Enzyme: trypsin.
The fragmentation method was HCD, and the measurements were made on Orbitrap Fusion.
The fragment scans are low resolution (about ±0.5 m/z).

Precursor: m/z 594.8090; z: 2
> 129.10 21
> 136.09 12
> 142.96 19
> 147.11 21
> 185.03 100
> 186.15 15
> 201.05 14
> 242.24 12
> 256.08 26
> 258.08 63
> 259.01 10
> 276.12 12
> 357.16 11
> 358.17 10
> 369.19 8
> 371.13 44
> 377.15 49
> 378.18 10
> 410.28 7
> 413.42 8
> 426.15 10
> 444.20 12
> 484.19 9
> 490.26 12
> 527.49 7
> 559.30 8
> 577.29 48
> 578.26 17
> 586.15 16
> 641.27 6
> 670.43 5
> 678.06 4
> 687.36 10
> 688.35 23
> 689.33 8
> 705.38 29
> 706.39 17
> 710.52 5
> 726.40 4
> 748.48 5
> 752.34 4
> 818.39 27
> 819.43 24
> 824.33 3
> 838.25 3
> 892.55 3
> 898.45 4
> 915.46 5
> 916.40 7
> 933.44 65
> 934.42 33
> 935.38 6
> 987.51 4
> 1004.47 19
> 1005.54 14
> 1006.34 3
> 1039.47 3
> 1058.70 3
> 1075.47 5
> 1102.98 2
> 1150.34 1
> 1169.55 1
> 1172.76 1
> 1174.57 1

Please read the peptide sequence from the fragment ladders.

The neutral mass calculated from the precursor m/z 594.8090 and charge 2+ is 1187.603 Da.

y series, C-terminal residue first, counted from water plus a proton (19.018):
y1 147.11: +128.09 = K/Q
y2 276.12: +129.01 = E
y3 377.15: +101.03 = T
y4 490.26: +113.11 = L/I
y5 577.29: +87.03 = S
y6 705.38: +128.09 = K/Q
y7 818.39: +113.01 = L/I
y8 933.44: +115.05 = D
y9 1004.47: +71.03 = A
y10 1075.47: +71.00 = A
Remainder from the last y ion to MH+: 113.14 = perhaps L/I

Stepping through the b ions from the N-terminus, beginning from a proton (1.007):
b2 185.03: +184.02 = a gap, perhaps A + L/I, or P + S
b3 256.08: +71.05 = A
b4 371.13: +115.05 = D
b5 484.19: +113.06 = L/I

What the steps support is [gap 113.14]AADL(K/Q)SLTE(K/Q); they leave the rest open. Leu and Ile weigh the same, so both are written L.

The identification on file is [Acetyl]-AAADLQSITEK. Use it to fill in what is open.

[Acetyl]-A weighs 113.048, for the gap of 113.14.
The peptide's calculated mass is 1187.603 Da.

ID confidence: almost certain
Explained peaks: 129.10 is y1-H2O; 147.11 is y1; 185.03 is b2; 256.08 is b3; 258.08 is y2-H2O; 276.12 is y2; 371.13 is b4; 377.15 is y3; 378.18 is y3 13C; 484.19 is b5; 490.26 is y4; 559.30 is y5-H2O; 577.29 is y5; 578.26 is y5 13C; 687.36 is y6-H2O; 688.35 is y6-NH3; 689.33 is y6-NH3 13C; 705.38 is y6; 706.39 is y6 13C; 818.39 is y7; 915.46 is y8-H2O; 916.40 is y8-NH3; 933.44 is y8; 934.42 is y8 13C; 987.51 is y9-NH3; 1004.47 is y9; 1005.54 is y9 13C; 1075.47 is y10